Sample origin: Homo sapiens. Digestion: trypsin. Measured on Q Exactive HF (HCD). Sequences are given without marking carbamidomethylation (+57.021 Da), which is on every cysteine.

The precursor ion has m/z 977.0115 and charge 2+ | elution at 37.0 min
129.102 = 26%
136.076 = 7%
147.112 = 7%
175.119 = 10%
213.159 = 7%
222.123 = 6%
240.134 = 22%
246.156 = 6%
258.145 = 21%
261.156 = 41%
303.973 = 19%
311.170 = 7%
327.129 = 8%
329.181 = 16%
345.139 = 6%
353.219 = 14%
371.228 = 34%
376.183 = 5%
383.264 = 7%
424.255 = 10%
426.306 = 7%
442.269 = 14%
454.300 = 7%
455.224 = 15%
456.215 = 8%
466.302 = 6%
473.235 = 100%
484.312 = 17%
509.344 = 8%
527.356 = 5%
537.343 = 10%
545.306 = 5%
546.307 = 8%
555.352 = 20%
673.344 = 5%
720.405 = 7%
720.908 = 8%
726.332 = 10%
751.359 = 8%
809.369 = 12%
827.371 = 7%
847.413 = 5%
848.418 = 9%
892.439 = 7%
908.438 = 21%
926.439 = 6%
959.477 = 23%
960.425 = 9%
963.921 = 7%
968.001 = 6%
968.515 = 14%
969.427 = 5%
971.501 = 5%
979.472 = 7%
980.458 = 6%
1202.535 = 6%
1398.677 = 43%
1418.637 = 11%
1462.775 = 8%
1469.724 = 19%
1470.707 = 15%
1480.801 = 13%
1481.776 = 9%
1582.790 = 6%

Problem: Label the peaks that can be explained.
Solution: 147.112 is y1 +K; 261.156 is y2 +N; 376.183 is y3 +N(deam); 473.235 is y4 +P; 673.344 is y6 +TV; 1202.535 is y11; 1398.677 is y13 +PV; 1469.724 is y14 +A; 1582.790 is y15 +I; 258.145 is b2 +EK; 371.228 is b3 +L; 484.312 is b4 +I; 555.352 is b5 +A; 1480.801 is b14; 129.102 is y1-H2O; 455.224 is y4-H2O; 456.215 is y4-NH3; 240.134 is b2-H2O; 353.219 is b3-H2O; 466.302 is b4-H2O; 537.343 is b5-H2O; 1462.775 is b14-H2O; 527.356 is a5; 968.001 is prec-H2O²⁺; 968.515 is prec-NH3²⁺; 327.129 is internal-PN(deam)N; 426.306 is internal-KLIA

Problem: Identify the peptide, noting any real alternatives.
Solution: EKLIAPVAEEEATVPN(deam)NK (95%)

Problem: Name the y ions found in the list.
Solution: y1, y2, y3, y4, y6, y11, y13, y14 and y15.

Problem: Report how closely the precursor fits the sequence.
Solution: m/z calculated: 977.0124. Resulting error: -0.9 ppm.

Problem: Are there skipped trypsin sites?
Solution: 1 found, after K2.